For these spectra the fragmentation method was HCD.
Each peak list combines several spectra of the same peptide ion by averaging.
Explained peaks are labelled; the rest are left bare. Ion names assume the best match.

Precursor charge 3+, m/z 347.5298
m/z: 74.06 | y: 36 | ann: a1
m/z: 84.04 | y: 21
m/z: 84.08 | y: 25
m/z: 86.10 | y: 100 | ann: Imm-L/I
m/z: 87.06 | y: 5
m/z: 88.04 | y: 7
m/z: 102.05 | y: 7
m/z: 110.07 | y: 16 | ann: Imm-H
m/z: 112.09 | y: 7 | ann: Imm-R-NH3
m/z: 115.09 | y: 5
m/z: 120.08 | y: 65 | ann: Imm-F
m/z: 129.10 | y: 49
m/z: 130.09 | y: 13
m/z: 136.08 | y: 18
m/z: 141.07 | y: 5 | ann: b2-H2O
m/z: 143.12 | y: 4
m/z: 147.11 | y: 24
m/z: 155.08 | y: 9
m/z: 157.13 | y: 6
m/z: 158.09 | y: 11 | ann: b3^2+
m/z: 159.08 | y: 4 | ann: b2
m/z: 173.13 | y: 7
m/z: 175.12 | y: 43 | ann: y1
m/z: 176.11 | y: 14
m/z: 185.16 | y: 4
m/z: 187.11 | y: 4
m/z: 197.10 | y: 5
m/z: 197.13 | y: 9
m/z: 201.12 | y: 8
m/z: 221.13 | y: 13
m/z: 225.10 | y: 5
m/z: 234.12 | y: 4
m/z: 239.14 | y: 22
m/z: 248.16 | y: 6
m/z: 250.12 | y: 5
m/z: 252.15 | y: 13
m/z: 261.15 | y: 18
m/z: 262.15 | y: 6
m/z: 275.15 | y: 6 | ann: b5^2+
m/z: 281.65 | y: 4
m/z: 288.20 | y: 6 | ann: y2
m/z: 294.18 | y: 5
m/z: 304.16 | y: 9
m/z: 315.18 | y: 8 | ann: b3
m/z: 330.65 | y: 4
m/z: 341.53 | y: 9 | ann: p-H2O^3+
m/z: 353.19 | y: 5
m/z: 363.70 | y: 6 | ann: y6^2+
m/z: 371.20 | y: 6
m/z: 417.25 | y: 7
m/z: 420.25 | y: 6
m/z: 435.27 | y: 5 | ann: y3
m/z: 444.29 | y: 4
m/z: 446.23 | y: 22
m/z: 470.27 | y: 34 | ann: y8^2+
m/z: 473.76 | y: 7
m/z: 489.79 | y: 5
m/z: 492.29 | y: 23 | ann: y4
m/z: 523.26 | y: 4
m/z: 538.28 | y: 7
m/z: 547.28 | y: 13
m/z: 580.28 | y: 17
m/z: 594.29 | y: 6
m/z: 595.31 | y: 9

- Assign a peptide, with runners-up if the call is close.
  TGRPHGFLR (prob. 0.99)

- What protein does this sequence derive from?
  Small ribosomal subunit protein uS14 (rpsN, P0AG59), residues 67 to 75.

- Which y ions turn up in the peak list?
  y1, y2, y3, y4, y6 and y8.

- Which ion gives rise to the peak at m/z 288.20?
  m/z 288.20: y2, the last 2 residues (LR), charge 1+.

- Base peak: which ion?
  m/z 86.10 is identified as Imm-L/I, representing the immonium ion of leucine or isoleucine.